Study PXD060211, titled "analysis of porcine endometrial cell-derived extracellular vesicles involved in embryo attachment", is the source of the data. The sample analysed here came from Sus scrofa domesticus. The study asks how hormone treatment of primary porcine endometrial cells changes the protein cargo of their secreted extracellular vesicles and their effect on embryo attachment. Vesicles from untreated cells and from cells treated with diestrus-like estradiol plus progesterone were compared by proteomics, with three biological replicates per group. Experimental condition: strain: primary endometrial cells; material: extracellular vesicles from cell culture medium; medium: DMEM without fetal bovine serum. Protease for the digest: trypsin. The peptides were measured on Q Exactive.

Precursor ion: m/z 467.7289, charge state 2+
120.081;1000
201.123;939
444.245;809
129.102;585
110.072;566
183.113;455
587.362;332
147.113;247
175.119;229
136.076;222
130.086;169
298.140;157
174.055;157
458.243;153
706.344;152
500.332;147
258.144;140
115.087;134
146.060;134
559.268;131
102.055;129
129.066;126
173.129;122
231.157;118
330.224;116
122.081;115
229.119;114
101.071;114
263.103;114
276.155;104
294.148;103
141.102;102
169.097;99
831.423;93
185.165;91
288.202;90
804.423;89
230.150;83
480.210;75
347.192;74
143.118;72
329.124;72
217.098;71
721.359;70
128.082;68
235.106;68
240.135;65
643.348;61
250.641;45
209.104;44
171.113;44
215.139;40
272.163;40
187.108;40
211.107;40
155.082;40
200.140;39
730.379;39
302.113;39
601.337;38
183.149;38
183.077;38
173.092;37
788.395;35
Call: EVFDPAEK (prob. 99%)
PTMs: none
Calculated mass: 933.4444 Da
Precursor error: -1.2 ppm
Explained intensity: 51%
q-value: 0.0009
Precursor neutral mass: 933.443 Da
Residues whose order the peaks leave open: E1-V2
Ions assigned:
| m/z | ion |
|---|---|
| 102.055 | a1 |
| 120.081 | immonium F |
| 129.102 | y1-H2O |
| 130.086 | y1-NH3 |
| 141.102 | internal-PA-CO |
| 147.113 | y1 |
| 169.097 | internal-PA |
| 201.123 | a2 |
| 211.107 | b2-H2O |
| 229.119 | b2 |
| 235.106 | internal-FD-CO |
| 258.144 | y2-H2O |
| 263.103 | internal-FD |
| 276.155 | y2 |
| 298.140 | internal-PAE |
| 347.192 | y3 |
| 444.245 | y4 |
| 559.268 | y5 |
| 706.344 | y6 |